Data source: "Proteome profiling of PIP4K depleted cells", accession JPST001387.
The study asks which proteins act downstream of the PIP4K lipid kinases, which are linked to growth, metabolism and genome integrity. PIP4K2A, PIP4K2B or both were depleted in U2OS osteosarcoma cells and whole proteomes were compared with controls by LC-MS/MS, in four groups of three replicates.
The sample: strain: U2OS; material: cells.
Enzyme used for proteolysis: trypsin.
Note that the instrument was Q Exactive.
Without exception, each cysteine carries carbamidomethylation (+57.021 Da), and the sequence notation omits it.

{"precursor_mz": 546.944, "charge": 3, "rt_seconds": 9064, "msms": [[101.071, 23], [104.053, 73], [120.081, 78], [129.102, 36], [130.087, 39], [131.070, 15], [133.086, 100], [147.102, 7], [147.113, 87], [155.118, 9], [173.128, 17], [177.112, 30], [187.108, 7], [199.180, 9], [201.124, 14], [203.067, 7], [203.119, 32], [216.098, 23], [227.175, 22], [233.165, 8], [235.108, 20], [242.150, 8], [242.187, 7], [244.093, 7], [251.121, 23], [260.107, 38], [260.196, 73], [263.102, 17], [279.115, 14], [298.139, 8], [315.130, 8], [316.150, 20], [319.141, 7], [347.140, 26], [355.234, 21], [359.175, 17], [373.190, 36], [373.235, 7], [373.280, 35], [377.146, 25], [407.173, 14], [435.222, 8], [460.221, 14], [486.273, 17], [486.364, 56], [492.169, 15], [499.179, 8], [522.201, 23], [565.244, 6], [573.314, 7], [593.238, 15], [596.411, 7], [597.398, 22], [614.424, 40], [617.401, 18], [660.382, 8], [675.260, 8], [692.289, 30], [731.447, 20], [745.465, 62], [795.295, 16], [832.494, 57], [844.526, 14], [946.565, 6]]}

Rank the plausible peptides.
FMQDASDVMQLLLK
Posterior probability: 99%

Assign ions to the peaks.
101.071 (Q immonium), 104.053 (M immonium), 120.081 (F immonium), 129.102 (y1-H2O), 130.087 (y1-NH3), 147.113 (y1), 199.180 (internal LL-CO), 203.067 (internal SD), 216.098 (internal QD-CO), 227.175 (internal LL), 242.150 (internal QL), 242.187 (y2-H2O), 244.093 (internal QD), 251.121 (a2), 260.107 (internal MQ), 260.196 (y2), 279.115 (b2), 315.130 (internal QDA), 355.234 (internal QLL), 359.175 (internal VMQ), 373.190 (internal MQL), 373.235 (y6 2+), 373.280 (y3), 407.173 (b3), 486.273 (internal MQLL), 486.364 (y4), 522.201 (b4), 565.244 (a5), 593.238 (b5), 597.398 (y5-NH3), 614.424 (y5), 745.465 (y6), 795.295 (b7), 844.526 (y7)

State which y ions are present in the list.
y1, y2, y3, y4, y5, y6 and y7.

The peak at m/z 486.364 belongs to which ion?
The annotation at m/z 486.364 is y4, which stands for the last 4 residues (LLLK), charge 1+.